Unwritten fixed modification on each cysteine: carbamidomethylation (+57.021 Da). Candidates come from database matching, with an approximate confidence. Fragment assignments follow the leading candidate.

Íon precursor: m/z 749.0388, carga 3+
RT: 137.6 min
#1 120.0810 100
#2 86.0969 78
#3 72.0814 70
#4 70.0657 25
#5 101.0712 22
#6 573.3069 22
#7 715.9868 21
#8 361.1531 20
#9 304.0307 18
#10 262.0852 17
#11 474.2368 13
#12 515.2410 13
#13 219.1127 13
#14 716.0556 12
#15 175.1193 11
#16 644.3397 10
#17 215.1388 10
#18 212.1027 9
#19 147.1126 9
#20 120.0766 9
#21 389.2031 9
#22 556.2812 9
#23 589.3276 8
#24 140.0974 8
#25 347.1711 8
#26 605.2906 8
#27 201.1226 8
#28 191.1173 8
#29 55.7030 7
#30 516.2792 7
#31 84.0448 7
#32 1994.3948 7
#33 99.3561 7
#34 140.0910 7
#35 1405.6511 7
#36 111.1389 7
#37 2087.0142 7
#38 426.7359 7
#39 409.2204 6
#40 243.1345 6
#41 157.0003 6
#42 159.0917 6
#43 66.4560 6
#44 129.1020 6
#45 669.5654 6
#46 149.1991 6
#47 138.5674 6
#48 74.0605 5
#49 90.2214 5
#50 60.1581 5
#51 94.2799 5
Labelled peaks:
y1 +R	175.1193
y3 +AY	409.2204
y8(2+)	515.2410
b2 +M[Oxidation]N	262.0852
b3 +V	361.1531
b4 +L	474.2368
b5 +V	573.3069
b5-NH3	556.2812
FA-CO internal	191.1173
TV internal	201.1226
PN internal	212.1027
FA internal	219.1127
FAQ internal	347.1711
PTVFA internal	516.2792
PTVFAQ internal	644.3397
P immonium	70.0657
V immonium	72.0814
T immonium	74.0605
Q-NH3 immonium	84.0448
L/I immonium	86.0969
Q immonium	101.0712
F immonium	120.0810
Shortlist: {"M[Oxidation]NVLVPTVFAQPNFFDAYR": 0.90}
Modified residues: oxidation on M1
Molecular formula: C105H153N25O28S
Calculated mass: 2244.1038 Da
Bond coverage: 7 of 18
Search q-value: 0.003
Protein: Uncharacterized protein (CNAG_04801, J9W087)
Protein positions: 318-336

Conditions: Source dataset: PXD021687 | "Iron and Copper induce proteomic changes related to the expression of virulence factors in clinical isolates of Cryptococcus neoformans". organism=Cryptococcus neoformans VNI. The proteins were cleaved with trypsin. Note that the instrument was Q Exactive HF.